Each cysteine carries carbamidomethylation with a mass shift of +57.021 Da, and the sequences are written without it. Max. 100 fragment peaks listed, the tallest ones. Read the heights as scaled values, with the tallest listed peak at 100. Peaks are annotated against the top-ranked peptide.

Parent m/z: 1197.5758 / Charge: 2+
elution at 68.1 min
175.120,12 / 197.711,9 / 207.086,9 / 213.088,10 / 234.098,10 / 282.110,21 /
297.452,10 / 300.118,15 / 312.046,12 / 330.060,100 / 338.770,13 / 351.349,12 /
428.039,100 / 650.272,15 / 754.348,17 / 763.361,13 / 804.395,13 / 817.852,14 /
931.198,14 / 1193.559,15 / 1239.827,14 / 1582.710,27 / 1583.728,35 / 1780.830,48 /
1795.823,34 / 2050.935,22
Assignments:
  175.12 y1 +R
  650.27 y4 +WCE
  763.36 y5 +I
  1582.71 y12
  1795.82 y14 +NV
Likeliest peptide: SIPDSVNVNEFTTVQIWCER, probable
Modifications: only the fixed ones | Theoretical neutral mass: 2393.1322 Da | Mass error: +2.0 ppm | Intensity explained: 16% | Bonds covered: 5 of 19 | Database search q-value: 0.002 | Neutral mass: 2393.137 Da | Residues whose order the peaks leave open: S1-V6, N7-V8, N9-Q15, W17-E19

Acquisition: Runs appear to be phosphoproteomic analyses (HAMMOC phosphopeptide enrichment) of Klebsiella pneumoniae and a magA-related sample. Proteolytic enzyme: trypsin.